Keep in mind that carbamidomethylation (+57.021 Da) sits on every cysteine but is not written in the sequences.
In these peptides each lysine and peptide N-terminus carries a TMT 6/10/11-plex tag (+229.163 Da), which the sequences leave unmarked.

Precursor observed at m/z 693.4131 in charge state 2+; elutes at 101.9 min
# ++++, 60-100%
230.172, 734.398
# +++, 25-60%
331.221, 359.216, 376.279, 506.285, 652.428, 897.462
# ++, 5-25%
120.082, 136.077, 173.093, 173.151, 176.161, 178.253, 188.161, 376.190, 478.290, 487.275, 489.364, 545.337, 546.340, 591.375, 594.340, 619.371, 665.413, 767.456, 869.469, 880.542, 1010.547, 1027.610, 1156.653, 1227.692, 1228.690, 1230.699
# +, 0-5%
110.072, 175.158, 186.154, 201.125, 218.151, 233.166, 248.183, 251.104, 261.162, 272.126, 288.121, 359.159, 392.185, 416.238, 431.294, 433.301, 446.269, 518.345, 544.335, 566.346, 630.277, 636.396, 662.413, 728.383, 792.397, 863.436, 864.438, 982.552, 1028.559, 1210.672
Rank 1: EFIDYLK (medium, 80%); alternatively EFLDYIK (very low, 20%)
Observed mass: 1384.812 Da
Fragment annotation for the first candidate:
y1 376.279
y2 489.364
y3 652.428
y4 767.456
y5 880.542
y6 1027.610
b1 359.216
b2 506.285
b3 619.371
b4 734.398
b5 897.462
b6 1010.547
a1 331.221
a2 478.290
a3 591.375
a5 869.469
a6 982.552
int(FI-28) 233.166
int(FI) 261.162
int(FID) 376.190
int(IDY) 392.185
immonium F 120.082
immonium Y 136.077
whole tag 230.172

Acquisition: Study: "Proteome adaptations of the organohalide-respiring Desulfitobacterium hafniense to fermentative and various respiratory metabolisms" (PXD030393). The sample originates from Desulfitobacterium hafniense DCB-2. Recorded for this sample: strain: DCB-2; material: cells; extract: OFF-Gel peptide fraction; fraction: 01. enzyme=trypsin. The mass spectrometer used was Orbitrap Fusion Lumos, with HCD as the fragmentation method.